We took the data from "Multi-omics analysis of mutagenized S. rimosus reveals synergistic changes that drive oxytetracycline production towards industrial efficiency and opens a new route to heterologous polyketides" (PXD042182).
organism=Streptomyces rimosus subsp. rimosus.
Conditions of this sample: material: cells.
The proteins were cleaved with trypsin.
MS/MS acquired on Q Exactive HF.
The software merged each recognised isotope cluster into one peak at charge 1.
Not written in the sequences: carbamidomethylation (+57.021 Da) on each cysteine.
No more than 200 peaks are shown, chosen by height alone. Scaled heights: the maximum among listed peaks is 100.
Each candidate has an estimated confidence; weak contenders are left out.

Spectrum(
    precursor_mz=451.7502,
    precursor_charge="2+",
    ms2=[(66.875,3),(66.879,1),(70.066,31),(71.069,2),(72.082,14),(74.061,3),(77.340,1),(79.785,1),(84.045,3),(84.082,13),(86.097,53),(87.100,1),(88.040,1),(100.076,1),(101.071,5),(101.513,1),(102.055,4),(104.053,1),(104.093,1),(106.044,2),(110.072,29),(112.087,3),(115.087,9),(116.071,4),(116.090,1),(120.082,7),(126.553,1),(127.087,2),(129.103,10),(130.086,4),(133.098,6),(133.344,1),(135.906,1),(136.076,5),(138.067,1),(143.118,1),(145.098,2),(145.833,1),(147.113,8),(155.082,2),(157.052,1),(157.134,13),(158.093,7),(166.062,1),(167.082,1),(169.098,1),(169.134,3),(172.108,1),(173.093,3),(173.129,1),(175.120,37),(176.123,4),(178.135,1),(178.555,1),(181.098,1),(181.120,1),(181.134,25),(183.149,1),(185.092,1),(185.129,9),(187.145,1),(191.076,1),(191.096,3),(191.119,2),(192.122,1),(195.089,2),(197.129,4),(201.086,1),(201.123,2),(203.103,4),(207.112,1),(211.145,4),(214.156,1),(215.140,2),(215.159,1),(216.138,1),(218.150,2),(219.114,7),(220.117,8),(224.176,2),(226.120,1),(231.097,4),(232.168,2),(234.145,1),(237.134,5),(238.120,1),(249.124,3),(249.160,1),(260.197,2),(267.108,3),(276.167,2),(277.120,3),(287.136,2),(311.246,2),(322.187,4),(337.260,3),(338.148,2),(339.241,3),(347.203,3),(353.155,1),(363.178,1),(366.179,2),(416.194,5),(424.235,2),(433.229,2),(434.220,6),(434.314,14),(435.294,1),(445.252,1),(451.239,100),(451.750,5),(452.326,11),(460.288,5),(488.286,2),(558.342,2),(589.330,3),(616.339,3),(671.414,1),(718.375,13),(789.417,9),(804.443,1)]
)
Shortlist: {"LAEELATR": "high"}
Calculated mass: 901.4869 Da; Share of listed intensity explained: 28%; Cleavages seen: 7 of 7; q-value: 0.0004; Observed mass: 901.486 Da
Identified fragments: imm L/I 86.10, y1 175.12, y6 718.38, a2 157.13, y7 789.42, b2 185.13, y1-NH3 158.09, precursor++ 451.75, y4 460.29, imm E 102.06, y1 isotope 176.12, imm T 74.06, imm R-NH3 112.09, y3 347.20, y5 589.33, imm E-H2O 84.05, y2 276.17, imm L/I isotope 87.10